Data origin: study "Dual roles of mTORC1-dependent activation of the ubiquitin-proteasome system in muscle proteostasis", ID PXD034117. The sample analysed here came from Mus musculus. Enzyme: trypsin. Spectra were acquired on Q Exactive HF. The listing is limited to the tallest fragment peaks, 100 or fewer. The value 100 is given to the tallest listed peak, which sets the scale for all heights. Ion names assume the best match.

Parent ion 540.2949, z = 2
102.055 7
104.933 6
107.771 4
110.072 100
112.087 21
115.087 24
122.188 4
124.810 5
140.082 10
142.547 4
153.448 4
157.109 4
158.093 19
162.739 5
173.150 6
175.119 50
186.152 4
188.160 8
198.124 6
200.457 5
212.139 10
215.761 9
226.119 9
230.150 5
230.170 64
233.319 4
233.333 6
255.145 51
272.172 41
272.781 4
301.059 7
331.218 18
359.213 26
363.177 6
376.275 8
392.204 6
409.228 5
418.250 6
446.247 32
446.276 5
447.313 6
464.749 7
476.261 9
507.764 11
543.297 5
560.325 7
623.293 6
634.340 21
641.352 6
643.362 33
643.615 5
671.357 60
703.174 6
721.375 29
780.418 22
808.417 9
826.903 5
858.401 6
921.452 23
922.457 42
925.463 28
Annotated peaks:
* 175.12 = y1 +R
* 272.17 = y2 +P
* 409.23 = y3 +H
* 634.34 = y5 +PQ
* 721.38 = y6 +S
* 359.21 = b1 +(tmt)-E
* 446.25 = b2 +S
* 543.30 = b3 +P
* 671.36 = b4 +Q
* 808.42 = b5 +H
* 157.11 = y1-H2O
* 158.09 = y1-NH3
* 255.15 = y2-NH3
* 392.20 = y3-NH3
* 331.22 = a1
* 418.25 = a2
* 643.36 = a4
* 780.42 = a5
* 198.12 = int(PQ-CO)
* 226.12 = int(PQ)
* 363.18 = int(PQH)
* 102.06 = Imm-E
* 110.07 = Imm-H
* 112.09 = Imm-R-NH3
* 230.17 = intact tag
Potential peptides: {"(tmt)-ESPQHPR": "99%"}
Elemental formula: C43[13C]4H75N14[15N]O14
Calculated mass: 1078.5722 Da
Mass error: +2.8 ppm
Backbone bonds with an ion: 6 of 6
Protein: Pleckstrin homology domain-containing family O member 2 (Plekho2, Q8K124)
Organism: Mus musculus
Measured neutral mass: 1078.575 Da
Residues the ladder does not order: none